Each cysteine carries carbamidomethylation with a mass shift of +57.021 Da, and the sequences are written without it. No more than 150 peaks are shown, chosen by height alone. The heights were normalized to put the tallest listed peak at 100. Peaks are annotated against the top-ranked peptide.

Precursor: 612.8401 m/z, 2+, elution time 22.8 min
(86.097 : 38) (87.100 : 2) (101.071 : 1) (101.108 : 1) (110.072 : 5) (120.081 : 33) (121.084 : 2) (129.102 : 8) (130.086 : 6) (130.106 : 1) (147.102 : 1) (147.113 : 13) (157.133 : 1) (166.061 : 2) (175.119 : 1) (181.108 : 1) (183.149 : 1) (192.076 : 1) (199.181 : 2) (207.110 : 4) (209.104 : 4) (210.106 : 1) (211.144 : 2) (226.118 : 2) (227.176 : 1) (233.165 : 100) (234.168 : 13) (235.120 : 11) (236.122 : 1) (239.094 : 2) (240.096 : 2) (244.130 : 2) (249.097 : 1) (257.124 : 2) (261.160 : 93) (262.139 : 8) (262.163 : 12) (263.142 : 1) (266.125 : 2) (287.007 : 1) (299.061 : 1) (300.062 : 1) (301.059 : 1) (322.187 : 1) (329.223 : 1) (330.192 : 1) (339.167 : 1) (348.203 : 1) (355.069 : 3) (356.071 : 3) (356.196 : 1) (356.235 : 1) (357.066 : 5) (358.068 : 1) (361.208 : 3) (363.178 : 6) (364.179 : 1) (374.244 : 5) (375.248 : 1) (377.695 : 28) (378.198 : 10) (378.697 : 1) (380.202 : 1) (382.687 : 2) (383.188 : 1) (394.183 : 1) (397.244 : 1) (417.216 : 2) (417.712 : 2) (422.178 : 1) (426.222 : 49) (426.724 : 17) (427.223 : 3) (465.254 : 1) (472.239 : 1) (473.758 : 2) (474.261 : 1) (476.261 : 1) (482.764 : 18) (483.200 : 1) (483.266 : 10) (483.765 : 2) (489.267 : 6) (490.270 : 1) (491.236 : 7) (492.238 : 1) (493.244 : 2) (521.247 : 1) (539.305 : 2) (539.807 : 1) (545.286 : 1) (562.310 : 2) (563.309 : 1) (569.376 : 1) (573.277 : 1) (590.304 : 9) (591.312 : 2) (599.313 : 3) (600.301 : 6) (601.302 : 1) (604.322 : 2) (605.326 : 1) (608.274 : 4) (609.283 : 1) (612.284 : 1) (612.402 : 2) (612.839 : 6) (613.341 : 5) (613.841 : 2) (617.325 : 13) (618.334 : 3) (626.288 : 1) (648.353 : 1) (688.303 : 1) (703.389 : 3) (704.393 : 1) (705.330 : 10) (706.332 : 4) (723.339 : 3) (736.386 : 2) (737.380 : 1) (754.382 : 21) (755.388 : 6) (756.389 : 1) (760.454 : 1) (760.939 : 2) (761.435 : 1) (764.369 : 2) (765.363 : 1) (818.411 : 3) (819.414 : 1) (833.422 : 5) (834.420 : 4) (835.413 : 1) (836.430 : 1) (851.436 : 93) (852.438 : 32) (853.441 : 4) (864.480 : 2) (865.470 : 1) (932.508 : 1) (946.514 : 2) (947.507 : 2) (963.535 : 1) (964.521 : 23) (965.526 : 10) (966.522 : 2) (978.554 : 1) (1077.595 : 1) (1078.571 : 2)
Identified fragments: 147.113 [y1 +K]; 262.139 [y2 +D]; 361.208 [y3 +V]; 489.267 [y4 +Q]; 617.325 [y5 +Q]; 754.382 [y6 +H]; 377.695 [y6++]; 851.436 [y7 +P]; 426.222 [y7++]; 964.521 [y8 +L]; 482.764 [y8++]; 1077.595 [y9 +I]; 539.305 [y9++]; 261.160 [b2 +FI]; 374.244 [b3 +L]; 864.480 [b7]; 963.535 [b8 +V]; 1078.571 [b9 +D]; 129.102 [y1-H2O]; 130.086 [y1-NH3]; 244.130 [y2-H2O]; 472.239 [y4-NH3]; 599.313 [y5-H2O]; 600.301 [y5-NH3]; 833.422 [y7-H2O]; 417.216 [y7-H2O++]; 417.712 [y7-NH3++]; 356.235 [b3-H2O]; 946.514 [b8-NH3]; 473.758 [b8-NH3++]; 233.165 [a2]; 604.322 [p-NH3++]; 612.839 [p++]; 183.149 [LP-CO internal]; 199.181 [IL-CO internal]; 211.144 [LP internal]; 227.176 [IL internal]; 235.120 [PH internal]; 257.124 [QQ internal]; 266.125 [HQ internal]; 348.203 [LPH internal]; 356.196 [QQV internal]; 363.178 [PHQ internal]; 394.183 [HQQ internal]; 476.261 [LPHQ internal]; 491.236 [PHQQ internal]; 590.304 [PHQQV internal]; 705.330 [PHQQVD internal]; 86.097 [imm L/I]; 101.071 [imm Q]; 101.108 [imm K]; 110.072 [imm H]; 120.081 [imm F]; 87.100 [imm L/I M+1]; 121.084 [imm F M+1]; 130.106 [y1-H2O M+1]; 234.168 [a2 M+1]; 236.122 [PH internal M+1]; 262.163 [b2 M+1]; 263.142 [y2 M+1]; 364.179 [PHQ internal M+1]; 375.248 [b3 M+1]; 378.198 [y6++ M+1]; 378.697 [y6++ M+2]; 426.724 [y7++ M+1]; 427.223 [y7++ M+2]; 474.261 [b8-NH3++ M+1]; 483.266 [y8++ M+1]; 483.765 [y8++ M+2]; 490.270 [y4 M+1]; 492.238 [PHQQ internal M+1]; 539.807 [y9++ M+1]; 591.312 [PHQQV internal M+1]; 601.302 [y5-NH3 M+1]; 613.341 [p++ M+1]; 613.841 [p++ M+2]; 618.334 [y5 M+1]; 706.332 [PHQQVD internal M+1]; 755.388 [y6 M+1]; 756.389 [y6 M+2]; 834.420 [y7-H2O M+1]; 852.438 [y7 M+1]; 853.441 [y7 M+2]; 965.526 [y8 M+1]; 966.522 [y8 M+2]
Peptide call: FILPHQQVDK
Match confidence: very high
Close rivals: none
PTMs: none | Calculated mass: 1223.6663 Da | Precursor mass error: -0.5 ppm | Explained intensity: 90% | Observed mass: 1223.666 Da

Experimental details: Sample origin: Homo sapiens. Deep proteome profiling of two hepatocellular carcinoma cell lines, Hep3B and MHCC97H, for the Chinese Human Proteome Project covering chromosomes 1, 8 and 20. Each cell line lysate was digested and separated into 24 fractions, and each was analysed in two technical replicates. Recorded for this sample: run type: fraction series; strain: MHCC97H; material: cells; health: hepatocellular carcinoma; method: Q Exactive, data-dependent LC-MS/MS; fraction: fraction 11. Method used for fragmentation: HCD.